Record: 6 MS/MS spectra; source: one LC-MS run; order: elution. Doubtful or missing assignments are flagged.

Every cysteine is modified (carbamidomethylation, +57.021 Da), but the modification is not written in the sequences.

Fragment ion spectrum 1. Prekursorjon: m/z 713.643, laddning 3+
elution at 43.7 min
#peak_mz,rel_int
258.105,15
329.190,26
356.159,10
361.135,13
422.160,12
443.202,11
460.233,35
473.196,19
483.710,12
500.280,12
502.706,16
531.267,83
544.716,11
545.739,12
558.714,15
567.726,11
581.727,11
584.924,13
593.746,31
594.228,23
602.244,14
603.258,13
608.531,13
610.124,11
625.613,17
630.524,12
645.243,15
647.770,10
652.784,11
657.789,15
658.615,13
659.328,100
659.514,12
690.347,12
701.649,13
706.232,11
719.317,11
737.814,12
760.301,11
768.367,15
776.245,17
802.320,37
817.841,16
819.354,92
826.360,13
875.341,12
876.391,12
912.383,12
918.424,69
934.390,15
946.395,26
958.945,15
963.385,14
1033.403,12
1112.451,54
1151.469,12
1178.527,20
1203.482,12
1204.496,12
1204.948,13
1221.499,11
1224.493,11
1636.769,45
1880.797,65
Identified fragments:
ion	m/z
y3	329.190
y4	460.233
y5	531.267
y6	659.328
y7	819.354
y8	918.424
y13^2	737.814
b2	258.105
b10	1221.499
y4-NH3	443.202
y7-NH3	802.320
b10-H2O	1203.482
b10-H2O^2	602.244
b10-H2O 13C	1204.496
Peptide call: EQMYIHCSTAVCQAMPGR, fairly high, 90%
Theoretical neutral mass: 2137.9166 Da
Cleavages seen: 8 of 17
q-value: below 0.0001
Source protein: Zona pellucida sperm-binding protein 4 (LOC116062580, A0A8D0AUX1)
Residues: 431-448
Neutral mass: 2137.907 Da
Order not fixed by the main ion series: E1-Q2, M3-I5, H6-A10, P16-R18

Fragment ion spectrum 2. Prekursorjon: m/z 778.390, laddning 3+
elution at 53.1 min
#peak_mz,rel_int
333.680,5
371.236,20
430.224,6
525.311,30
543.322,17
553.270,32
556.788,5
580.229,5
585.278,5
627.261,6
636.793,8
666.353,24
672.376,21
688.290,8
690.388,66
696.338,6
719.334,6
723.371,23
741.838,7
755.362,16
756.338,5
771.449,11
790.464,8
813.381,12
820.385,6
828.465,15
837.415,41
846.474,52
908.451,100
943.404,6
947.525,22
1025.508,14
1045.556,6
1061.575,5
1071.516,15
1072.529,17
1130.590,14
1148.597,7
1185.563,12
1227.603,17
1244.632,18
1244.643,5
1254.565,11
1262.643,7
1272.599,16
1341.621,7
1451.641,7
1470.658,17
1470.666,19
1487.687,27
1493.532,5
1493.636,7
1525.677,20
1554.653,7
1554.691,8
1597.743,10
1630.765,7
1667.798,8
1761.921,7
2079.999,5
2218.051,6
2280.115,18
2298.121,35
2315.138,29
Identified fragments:
ion	m/z
y3	371.236
y5	543.322
y6	690.388
y8	846.474
y9	947.525
y10	1061.575
y11	1148.597
y12	1262.643
y16	1667.798
b5	553.270
b6	666.353
b6^2	333.680
b7	723.371
b8	837.415
b9	908.451
b10	1071.516
b11	1185.563
b12	1272.599
b12^2	636.793
b14	1487.687
y5-H2O	525.311
y6-H2O	672.376
y7-H2O	771.449
y8-H2O	828.465
y11-H2O	1130.590
y12-H2O	1244.643
y20-NH3	2079.999
b8-NH3	820.385
b12-H2O	1254.565
b14-NH3	1470.658
b16-H2O^2	813.381
internal TTNI	430.224
Peptide call: HVTTNIGNAYNSNTGVFTAPVR, high, 99%
Theoretical neutral mass: 2332.1560 Da
Cleavages seen: 13 of 21
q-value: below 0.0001
Neutral mass: 2332.148 Da
Order not fixed by the main ion series: H1-N5, G15-V16, T18-A19, P20-R22

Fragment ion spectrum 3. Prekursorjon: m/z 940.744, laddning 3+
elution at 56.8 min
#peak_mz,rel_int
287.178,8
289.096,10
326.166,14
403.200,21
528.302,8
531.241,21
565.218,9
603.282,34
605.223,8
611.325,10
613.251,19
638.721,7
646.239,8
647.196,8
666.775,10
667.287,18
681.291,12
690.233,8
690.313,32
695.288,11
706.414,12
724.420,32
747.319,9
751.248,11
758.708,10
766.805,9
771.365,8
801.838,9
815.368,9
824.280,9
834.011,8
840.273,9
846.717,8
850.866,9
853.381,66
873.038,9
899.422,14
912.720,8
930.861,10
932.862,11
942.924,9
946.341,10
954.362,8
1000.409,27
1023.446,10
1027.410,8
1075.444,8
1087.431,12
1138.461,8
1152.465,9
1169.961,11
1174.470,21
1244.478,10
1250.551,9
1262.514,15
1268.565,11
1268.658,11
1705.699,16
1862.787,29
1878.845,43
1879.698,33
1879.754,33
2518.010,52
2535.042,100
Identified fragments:
ion	m/z
y3	403.200
y5	603.282
y6	690.313
y7	853.381
y8	1000.409
y9	1087.431
y10	1174.470
y12^2	666.775
y13^2	695.288
y22^2	1169.961
y24	2535.042
b7	724.420
y9-CH4SO	1023.446
y11-NH3	1244.478
y24-NH3	2518.010
b7-H2O	706.414
internal CAG	289.096
Peptide call: SVVPVEITACAGSCGASSSM(+15.99)YSAENNR, fairly high, 90%
Theoretical neutral mass: 2819.2160 Da
Cleavages seen: 12 of 26
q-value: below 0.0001
Neutral mass: 2819.210 Da
Order not fixed by the main ion series: S1-V3, P4-V5, E6-I7, T8-C14, A16-S17, A23-E24, N25-R27

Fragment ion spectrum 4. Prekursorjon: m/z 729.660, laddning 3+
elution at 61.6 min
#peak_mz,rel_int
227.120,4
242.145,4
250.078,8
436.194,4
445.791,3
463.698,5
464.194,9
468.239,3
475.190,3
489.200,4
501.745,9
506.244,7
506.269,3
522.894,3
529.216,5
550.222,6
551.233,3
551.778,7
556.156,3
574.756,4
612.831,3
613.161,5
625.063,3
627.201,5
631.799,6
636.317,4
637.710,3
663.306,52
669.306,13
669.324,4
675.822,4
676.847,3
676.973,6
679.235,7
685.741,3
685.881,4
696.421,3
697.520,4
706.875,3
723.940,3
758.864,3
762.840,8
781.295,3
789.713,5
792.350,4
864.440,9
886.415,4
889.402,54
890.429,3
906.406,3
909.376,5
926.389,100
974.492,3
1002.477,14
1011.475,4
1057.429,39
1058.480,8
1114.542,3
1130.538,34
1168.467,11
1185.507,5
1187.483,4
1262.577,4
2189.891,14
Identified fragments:
ion	m/z
y4	506.244
y5	669.306
y7	926.389
y7^2	463.698
y8	1057.429
y8^2	529.216
y12^2	762.840
b5	550.222
b6	663.306
b8	889.402
b9	1002.477
b9^2	501.745
b10	1130.538
y9-NH3	1168.467
b4-H2O	475.190
b8-H2O^2	436.194
a9	974.492
internal PCYEE	679.235
Peptide call: EHPEGIPEIQMPCYEETK, fairly high, 90%
Theoretical neutral mass: 2185.9660 Da
Cleavages seen: 8 of 17
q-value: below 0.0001
Source protein: Alpha-2-macroglobulin-like (LOC116038988, A0A8C9XM70)
Residues: 273-290
Neutral mass: 2185.958 Da
Order not fixed by the main ion series: E1-G5, P7-E8, P12-C13, E15-K18

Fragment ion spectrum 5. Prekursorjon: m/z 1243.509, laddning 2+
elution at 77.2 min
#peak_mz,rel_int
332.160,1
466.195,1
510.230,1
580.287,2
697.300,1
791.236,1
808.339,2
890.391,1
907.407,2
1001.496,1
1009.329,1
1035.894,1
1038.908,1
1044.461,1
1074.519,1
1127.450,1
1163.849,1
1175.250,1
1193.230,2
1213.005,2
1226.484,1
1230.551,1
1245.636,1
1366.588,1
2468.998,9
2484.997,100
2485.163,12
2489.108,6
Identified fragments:
ion	m/z
b4	466.195
b7	808.339
b8	907.407
b8-NH3	890.391
b12-NH3	1366.588
Peptide call: TSYNLNDVLSEM(+15.99)GMTDM(+15.99)FDDR, very low, 20% or TSYNLNDVLSEM(+15.99)GM(+15.99)TDMFDDR, very low, 20% or TSYNLNDVLSEMGM(+15.99)TDM(+15.99)FDDR, very low, 15%
Neutral mass: 2485.003 Da

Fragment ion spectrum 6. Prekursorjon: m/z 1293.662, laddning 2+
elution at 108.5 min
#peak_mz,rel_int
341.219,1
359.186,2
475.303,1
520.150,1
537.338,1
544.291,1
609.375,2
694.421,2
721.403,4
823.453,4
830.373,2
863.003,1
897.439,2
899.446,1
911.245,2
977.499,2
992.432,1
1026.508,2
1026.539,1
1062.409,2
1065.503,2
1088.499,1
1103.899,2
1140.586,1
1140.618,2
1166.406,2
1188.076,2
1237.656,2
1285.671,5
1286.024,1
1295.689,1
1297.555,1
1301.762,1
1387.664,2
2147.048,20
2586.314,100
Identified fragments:
ion	m/z
y7	897.439
y19	2147.048
b3	341.219
b5	537.338
b8	823.453
b12	1285.671
y19-NH3^2	1065.503
prec	2586.314
Peptide call: LVQVPANTDSFLYLGAEYMSIVR, fairly high, 90%
Theoretical neutral mass: 2585.3200 Da
Cleavages seen: 6 of 22
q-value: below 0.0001
Source protein: Serotransferrin (tfa, A0A8D0AFZ3)
Residues: 307-329
Neutral mass: 2585.309 Da
Order not fixed by the main ion series: L1-Q3, A6-T8, D9-L12, Y13-A16, E17-R23

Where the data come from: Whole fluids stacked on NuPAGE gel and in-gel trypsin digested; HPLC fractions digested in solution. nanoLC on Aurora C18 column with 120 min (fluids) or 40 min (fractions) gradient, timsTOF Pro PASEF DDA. Proteolytic enzyme: trypsin. The data come from timsTOF Pro.